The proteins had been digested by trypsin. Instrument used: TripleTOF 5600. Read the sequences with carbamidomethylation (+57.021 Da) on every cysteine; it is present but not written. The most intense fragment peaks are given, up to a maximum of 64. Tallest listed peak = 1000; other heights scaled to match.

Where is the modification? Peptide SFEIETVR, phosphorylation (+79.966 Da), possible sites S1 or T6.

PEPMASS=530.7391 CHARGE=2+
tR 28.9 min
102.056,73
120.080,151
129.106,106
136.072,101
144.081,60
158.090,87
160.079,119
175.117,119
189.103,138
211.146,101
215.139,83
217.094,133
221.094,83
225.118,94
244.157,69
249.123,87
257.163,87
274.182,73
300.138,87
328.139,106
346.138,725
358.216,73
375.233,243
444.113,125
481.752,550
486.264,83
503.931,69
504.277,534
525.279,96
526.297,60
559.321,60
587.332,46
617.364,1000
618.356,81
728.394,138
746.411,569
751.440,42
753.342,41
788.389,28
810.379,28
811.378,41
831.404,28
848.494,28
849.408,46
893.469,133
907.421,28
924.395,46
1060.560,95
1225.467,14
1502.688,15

Placement on S1 fits y4 at 504.277, y5 at 617.364 and y6 at 746.411; placement on T6 does not. The modification lies on S1, hence S[Phospho]FEIETVR.

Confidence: firm, 99%
Fragment assignments: 102.056 = E immonium | 120.080 = F immonium | 158.090 = y1-NH3 | 175.117 = y1 | 217.094 = b2-H3PO4 | 257.163 = y2-NH3 | 274.182 = y2 | 346.138 = b3-H3PO4 | 375.233 = y3 | 444.113 = b3 | 481.752 = parent-H3PO4 2+ | 486.264 = y4-H2O | 504.277 = y4 | 617.364 = y5 | 728.394 = y6-H2O | 746.411 = y6 | 788.389 = b7-H3PO4 | 893.469 = y7